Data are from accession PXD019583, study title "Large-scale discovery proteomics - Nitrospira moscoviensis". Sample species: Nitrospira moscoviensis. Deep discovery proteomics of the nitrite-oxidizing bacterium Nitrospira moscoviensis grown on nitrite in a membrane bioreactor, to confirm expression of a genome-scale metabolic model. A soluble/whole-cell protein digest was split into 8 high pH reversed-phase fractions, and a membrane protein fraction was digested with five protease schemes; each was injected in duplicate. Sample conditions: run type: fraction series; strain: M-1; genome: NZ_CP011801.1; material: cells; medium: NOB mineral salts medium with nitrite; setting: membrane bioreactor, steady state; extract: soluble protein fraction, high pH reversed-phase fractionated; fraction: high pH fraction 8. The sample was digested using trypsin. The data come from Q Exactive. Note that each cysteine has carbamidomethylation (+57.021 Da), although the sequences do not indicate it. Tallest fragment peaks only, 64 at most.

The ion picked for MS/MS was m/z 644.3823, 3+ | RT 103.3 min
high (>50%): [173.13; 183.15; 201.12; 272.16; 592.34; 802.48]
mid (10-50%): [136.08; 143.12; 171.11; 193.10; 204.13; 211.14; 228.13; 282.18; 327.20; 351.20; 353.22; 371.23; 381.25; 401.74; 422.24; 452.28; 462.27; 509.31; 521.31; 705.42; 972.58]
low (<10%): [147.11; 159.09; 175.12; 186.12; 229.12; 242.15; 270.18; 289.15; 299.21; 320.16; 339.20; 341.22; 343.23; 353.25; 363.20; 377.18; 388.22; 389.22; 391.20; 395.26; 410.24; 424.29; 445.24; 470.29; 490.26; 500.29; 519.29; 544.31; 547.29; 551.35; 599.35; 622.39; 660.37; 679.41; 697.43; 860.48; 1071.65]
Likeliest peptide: SIAVVGLGYVGLPIAVAFGK, almost certain
Modified residues: none | Molecular formula: C93H151N21O23 | Explained intensity: 86% | Cleavages seen: 15 of 19 | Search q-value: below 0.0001 | Protein: UDP-glucose/GDP-mannose dehydrogenase family protein (NITMOv2_3370, A0A0K2GGL3) | Location: 8-27 | Neutral mass: 1930.125 Da
Assignments:
- y1, 147.11
- y2, 204.13
- y3, 351.20
- y4, 422.24
- y5, 521.31
- y6, 592.34
- y7, 705.42
- y7++, 353.22
- y8, 802.48
- y8++, 401.74
- y10, 972.58
- y11, 1071.65
- b2, 201.12
- b3, 272.16
- b4, 371.23
- b5, 470.29
- b8, 697.43
- b9, 860.48
- y2-H2O, 186.12
- b5-H2O, 452.28
- b6-H2O, 509.31
- b7-H2O, 622.39
- b8-H2O, 679.41
- a2, 173.13
- a4, 343.23
- internal AV-CO, 143.12
- internal AV, 171.11
- internal LP-CO, 183.15
- internal LP, 211.14
- internal GLG, 228.13
- internal AVA, 242.15
- internal AVV, 270.18
- internal PIA, 282.18
- internal GYV, 320.16
- internal AVVG, 327.20
- internal GYVG, 377.18
- internal GLPI, 381.25
- internal AVAF, 389.22
- internal GLGY, 391.20
- internal LPIA, 395.26
- internal PIAVAF, 599.35
- imm. Y, 136.08